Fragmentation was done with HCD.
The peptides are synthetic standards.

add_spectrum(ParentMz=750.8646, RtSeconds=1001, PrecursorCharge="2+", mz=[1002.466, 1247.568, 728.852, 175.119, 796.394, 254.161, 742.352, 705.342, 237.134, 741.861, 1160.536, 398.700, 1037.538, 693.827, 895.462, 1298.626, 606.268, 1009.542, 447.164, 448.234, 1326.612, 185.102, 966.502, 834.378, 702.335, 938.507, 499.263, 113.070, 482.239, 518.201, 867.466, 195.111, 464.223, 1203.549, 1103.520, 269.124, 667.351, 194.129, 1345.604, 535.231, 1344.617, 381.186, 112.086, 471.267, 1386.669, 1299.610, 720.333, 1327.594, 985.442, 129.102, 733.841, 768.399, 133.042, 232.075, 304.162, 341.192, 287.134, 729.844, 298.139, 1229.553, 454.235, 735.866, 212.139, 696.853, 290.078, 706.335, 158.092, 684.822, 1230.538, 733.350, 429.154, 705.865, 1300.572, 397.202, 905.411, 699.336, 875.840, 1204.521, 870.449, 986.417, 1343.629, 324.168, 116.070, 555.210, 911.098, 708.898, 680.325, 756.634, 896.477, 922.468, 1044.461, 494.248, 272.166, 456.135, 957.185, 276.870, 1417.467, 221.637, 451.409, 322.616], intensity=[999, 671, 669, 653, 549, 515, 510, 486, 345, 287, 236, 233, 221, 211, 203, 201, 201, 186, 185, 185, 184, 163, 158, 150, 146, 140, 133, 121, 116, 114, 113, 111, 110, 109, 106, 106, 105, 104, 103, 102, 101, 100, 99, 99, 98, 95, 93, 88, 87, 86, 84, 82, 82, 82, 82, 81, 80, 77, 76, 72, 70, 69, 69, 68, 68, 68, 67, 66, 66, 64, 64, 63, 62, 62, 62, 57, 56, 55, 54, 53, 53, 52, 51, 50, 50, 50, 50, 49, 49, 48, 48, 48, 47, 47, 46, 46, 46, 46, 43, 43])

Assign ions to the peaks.
y9 at 1002.466; y12 at 1247.568; y1 at 175.119; b8 at 796.394; b2 at 254.161; prec-NH3++ at 742.352; y6 at 705.342; b2-NH3 at 237.134; prec-H2O++ at 741.861; y11 at 1160.536; b8++ at 398.700; b11 at 1037.538; y13-NH3++ at 693.827; b9 at 895.462; y5 at 606.268; a11 at 1009.542; y3-NH3 at 447.164; b9++ at 448.234; b13 at 1326.612; b10 at 966.502; y7 at 834.378; y13++ at 702.335; a10 at 938.507; b5 at 499.263; b5-NH3 at 482.239; y4-NH3 at 518.201; a9 at 867.466; y10 at 1103.520; b7 at 667.351; y4 at 535.231; b4-NH3 at 381.186; imm(R-NH3) at 112.086; a5 at 471.267; y9-NH3 at 985.442; a8 at 768.399; imm(C(cam)) at 133.042; internal-AC[Carbamidomethyl] at 232.075; y2 at 304.162; b3 at 341.192; y2-NH3 at 287.134; internal-PAE at 298.139; y12-H2O at 1229.553; internal-C[Carbamidomethyl]E at 290.078; y1-NH3 at 158.092; y12-NH3 at 1230.538; y8 at 905.411; b3-NH3 at 324.168

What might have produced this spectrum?
PRSGTPAEVAAC[Carbamidomethyl]ER
Match probability: 99%

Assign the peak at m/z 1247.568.
For m/z 1247.568, the assignment is y12: the last 12 residues (SGTPAEVAACER), charge 1+.

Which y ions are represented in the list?
y1, y2, y4, y5, y6, y7, y8, y9, y10, y11, y12 and y13.

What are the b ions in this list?
b2, b3, b5, b7, b8, b9, b10, b11 and b13.